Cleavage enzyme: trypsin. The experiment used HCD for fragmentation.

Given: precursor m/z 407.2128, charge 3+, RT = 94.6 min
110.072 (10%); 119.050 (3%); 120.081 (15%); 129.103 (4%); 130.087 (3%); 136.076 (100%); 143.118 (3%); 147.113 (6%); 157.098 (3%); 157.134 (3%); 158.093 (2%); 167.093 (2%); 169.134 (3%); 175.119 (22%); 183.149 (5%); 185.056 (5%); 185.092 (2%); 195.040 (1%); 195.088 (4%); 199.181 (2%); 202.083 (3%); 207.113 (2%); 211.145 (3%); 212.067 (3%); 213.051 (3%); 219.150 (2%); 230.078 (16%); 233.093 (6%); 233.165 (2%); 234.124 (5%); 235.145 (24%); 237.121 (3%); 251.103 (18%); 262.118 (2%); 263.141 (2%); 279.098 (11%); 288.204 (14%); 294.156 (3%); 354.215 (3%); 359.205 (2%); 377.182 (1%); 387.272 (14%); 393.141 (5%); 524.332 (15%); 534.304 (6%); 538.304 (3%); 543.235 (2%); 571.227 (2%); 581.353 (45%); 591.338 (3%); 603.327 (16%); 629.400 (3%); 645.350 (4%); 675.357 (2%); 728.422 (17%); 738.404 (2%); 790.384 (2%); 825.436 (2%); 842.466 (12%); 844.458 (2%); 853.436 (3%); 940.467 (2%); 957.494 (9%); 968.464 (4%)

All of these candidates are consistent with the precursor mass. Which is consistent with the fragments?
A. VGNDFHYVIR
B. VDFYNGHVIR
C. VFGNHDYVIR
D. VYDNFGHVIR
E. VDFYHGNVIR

VYDNFGHVIR, listed as D. A count of matched b and y ions gives 4 for A, 5 for B, 3 for C, 9 for D and 3 for E.

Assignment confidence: firm, 99%
Identified fragments: 136.076: immonium Y, 581.353: y5, 235.145: a2, 175.119: y1, 251.103: internal YD-CO, 728.422: y6, 230.078: internal DN, 524.332: y4, 120.081: immonium F, 387.272: y3, 288.204: y2, 842.466: y7, 279.098: internal YD, 110.072: immonium H, 957.494: y8, 393.141: internal YDN, 234.124: internal NF-CO, 195.088: internal GH, 294.156: internal GHV, 202.083: internal DN-CO, 263.141: b2, 940.467: y8-NH3, 262.118: internal NF, 158.093: y1-NH3, 825.436: y7-NH3, 167.093: internal GH-CO